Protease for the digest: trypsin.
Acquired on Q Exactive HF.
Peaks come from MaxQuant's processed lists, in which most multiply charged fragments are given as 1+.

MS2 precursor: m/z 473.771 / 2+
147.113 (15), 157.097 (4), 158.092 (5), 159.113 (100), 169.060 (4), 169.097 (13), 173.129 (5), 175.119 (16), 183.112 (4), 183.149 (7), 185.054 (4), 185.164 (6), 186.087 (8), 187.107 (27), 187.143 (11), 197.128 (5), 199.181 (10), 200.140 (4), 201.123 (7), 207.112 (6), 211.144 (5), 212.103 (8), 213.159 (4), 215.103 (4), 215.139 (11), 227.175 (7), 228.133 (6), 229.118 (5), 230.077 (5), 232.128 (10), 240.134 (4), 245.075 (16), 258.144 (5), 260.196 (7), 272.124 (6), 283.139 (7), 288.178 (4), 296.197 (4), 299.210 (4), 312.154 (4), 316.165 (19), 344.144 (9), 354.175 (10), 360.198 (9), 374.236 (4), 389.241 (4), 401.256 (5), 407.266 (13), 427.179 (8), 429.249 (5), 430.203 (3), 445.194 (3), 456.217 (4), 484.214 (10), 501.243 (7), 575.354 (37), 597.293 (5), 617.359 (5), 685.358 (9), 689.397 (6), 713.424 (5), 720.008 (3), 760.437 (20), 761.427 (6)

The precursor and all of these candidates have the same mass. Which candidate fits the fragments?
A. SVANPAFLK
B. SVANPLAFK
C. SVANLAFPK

Which one? A, SVANPAFLK. Count of matched b and y ions: 9 for A, 7 for B and 7 for C.

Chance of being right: 0.99
Peaks accounted for: 147.113 y1; 260.196 y2; 407.266 y3; 575.354 y5; 288.178 y5^2+; 689.397 y6; 760.437 y7; 187.107 b2; 258.144 b3; 169.097 b2-H2O; 240.134 b3-H2O; 354.175 b4-H2O; 159.113 a2; 158.092 int(AN-CO); 186.087 int(AN); 212.103 int(NP); 283.139 int(ANP); 316.165 int(PAF); 429.249 int(PAFL)